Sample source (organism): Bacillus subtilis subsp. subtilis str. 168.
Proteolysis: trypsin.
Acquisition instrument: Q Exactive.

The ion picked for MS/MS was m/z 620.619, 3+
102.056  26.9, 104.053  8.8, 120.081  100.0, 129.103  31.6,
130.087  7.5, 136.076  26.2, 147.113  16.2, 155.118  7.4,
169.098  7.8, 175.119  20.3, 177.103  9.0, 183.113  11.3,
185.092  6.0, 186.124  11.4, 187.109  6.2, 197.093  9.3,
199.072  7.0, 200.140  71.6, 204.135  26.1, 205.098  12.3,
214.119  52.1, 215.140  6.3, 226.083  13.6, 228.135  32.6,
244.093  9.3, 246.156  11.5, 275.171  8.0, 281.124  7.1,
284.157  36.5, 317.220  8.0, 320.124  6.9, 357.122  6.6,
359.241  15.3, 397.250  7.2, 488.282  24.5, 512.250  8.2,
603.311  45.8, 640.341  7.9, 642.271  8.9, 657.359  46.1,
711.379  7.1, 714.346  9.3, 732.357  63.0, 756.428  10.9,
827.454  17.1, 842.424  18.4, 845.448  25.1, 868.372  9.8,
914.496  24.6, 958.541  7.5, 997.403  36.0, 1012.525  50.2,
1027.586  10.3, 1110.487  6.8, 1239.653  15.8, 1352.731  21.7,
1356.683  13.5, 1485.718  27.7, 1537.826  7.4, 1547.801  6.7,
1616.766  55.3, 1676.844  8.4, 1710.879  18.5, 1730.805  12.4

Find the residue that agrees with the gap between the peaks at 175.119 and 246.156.
Taking the difference yields 71.037, in agreement with alanine (A), residue mass 71.037.

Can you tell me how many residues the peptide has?
Length: 15 residues.

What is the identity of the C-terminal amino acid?
Residue: arginine (R).

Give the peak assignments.
  175.119 y1 +R
  246.156 y2 +A
  359.241 y3 +L
  488.282 y4 +E
  603.311 y5 +D
  732.357 y6 +E
  845.448 y7 +L
  1356.683 y11
  1485.718 y12 +E
  1616.766 y13 +M
  1730.805 y14 +N
  244.093 b2 +EN
  714.346 y6-H2O
  226.083 b2-H2O
  357.122 b3-H2O
  642.271 b5-H2O
  868.372 b7-H2O
  997.403 b8-H2O
  1110.487 b9-H2O
  102.056 a1
  512.250 internal-ERPE
  104.053 immonium M

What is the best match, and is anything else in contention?
1. ENMERPEELEDELAR [high, 99%]

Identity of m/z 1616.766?
m/z 1616.766 represents y13, namely the last 13 residues (MERPEELEDELAR), charge 1+.